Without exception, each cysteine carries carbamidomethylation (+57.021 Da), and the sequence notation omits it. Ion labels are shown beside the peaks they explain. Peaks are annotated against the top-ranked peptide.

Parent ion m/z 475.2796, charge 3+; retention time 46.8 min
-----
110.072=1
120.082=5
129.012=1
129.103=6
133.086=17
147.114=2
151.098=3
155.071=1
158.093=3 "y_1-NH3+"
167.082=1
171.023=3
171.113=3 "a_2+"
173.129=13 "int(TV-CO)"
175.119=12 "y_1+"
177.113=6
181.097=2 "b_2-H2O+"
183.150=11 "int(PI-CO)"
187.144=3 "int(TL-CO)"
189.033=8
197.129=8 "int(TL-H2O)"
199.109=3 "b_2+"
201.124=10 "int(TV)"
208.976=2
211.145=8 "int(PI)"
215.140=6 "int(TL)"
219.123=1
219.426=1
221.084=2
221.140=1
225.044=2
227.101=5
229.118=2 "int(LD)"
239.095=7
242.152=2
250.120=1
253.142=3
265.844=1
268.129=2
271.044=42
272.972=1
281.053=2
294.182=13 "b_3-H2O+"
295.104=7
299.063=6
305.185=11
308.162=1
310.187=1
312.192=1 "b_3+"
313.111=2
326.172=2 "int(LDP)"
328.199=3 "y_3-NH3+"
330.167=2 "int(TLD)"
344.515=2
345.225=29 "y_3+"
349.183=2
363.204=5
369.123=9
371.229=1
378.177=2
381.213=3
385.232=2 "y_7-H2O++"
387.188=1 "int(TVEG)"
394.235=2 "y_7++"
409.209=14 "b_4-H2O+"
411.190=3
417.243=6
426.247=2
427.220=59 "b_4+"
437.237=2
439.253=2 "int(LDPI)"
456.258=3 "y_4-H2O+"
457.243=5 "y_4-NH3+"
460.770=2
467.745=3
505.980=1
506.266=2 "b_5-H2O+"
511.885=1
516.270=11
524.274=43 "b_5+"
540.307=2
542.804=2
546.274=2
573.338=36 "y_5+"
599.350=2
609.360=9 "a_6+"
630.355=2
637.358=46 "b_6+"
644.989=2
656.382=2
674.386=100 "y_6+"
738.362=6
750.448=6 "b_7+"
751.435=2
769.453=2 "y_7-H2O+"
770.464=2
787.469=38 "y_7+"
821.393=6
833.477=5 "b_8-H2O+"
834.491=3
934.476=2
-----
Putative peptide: PTLDPIITVEGLR
How sure: 99%
Elemental formula: C64H110N16O20 | Calculated monoisotopic mass: 1422.8082 Da | Explained intensity: 67% | Bond coverage: 9 of 12 | Protein match: Cysteine-rich protein 2-binding protein (KAT14, Q9H8E8) | Location: 232-244 | Taxon: Homo sapiens | Order not shown by the fragments: P1-T2, V9-E10, G11-L12

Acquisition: Origin (species): Homo sapiens. Proteolysis was carried out with trypsin. The fragmentation method was HCD.